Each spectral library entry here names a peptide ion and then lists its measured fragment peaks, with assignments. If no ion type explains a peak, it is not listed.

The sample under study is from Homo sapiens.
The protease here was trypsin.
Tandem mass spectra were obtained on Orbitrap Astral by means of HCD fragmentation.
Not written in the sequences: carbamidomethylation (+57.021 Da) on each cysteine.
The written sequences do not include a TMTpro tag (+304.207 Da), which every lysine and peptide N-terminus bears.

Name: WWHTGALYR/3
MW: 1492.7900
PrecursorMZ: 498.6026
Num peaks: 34
110.0710 999 Imm-H
136.0753 120 Imm-Y
158.0910 88 y1-17
159.0912 523 Imm-W
175.1185 271 y1
212.1049 61 internal TGA-18
221.1011 54 internal HT-18
230.1137 138 internal TGA
239.1142 88 internal HT
242.1487 104 internal GAL
305.2135 125 intact tag
321.1537 293 y2-17
338.1819 60 y2
400.2143 86 y7-18(2+)
407.7201 108 b3(2+)
409.2175 65 y7(2+)
434.2409 83 y3-17
451.2688 67 y3
463.2962 145 a1
477.7468 99 b5-18(2+)
491.2952 532 b1
492.5975 125 parent-18(3+)
493.2519 50 y8-18(2+)
493.7476 101 y8-17(2+)
522.2701 101 b6(2+)
579.3240 360 y5
649.3793 192 a2
660.3411 48 b8(2+)
662.3605 161 y6-18
677.3737 237 b2
680.3703 650 y6
799.4172 182 y7-18
817.4302 185 y7
1003.5053 92 y8
Conf.: 0.99

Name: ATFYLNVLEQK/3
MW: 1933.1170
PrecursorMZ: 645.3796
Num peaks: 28
120.0807 140 Imm-F
136.0756 608 Imm-Y
186.1232 73 internal NV-28
214.1178 62 internal NV
215.1389 63 internal LE-28
228.1332 215 internal LN
243.1331 49 internal LE
249.1596 40 internal YL-28
277.1540 50 internal YL
305.2131 161 intact tag
327.2013 37 internal LNV
376.2523 83 b1
451.3198 659 y1
477.2982 128 b2
562.3511 232 y2-17
579.3759 258 y2
596.3715 77 a3
606.3566 45 b3-18
624.3662 775 b3
690.4100 107 y3-18
708.4188 315 y3
759.4333 84 a4
787.4311 999 b4
821.5050 276 y4
900.5137 415 b5
986.5606 58 a6
1014.5576 376 b6
1113.6282 68 b7
Conf.: 0.99

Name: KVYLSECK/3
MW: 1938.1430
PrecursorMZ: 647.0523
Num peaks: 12
297.6663 266 y2-17(2+)
305.2132 517 intact tag
369.2600 417 b1(2+)
418.7926 725 b2(2+)
451.3208 760 y1
500.3254 999 b3(2+)
600.3885 439 b5(2+)
737.5154 295 b1
740.4020 252 y3
827.4218 669 y4
999.6465 310 b3
1103.5699 638 y6
Conf.: 0.99

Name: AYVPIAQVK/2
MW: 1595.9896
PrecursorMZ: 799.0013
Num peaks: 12
305.2134 255 intact tag
348.2567 226 a1
376.2525 798 b1
451.3203 620 y1
509.3082 502 internal PIAQV
511.3198 228 a2
539.3166 999 b2
550.3856 339 y2
610.3887 144 a3
638.3810 730 b3
735.4390 138 b4
959.6183 409 y6
Conf.: 0.99

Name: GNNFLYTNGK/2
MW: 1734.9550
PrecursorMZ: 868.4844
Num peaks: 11
120.0806 247 Imm-F
508.3385 447 y2
590.3274 287 b3
622.3860 245 y3
709.3917 314 a4
719.3755 268 b4-18
737.3900 999 b4
850.4801 655 b5
886.4884 231 y5
999.5779 219 y6
1285.6522 194 b9
Conf.: 0.99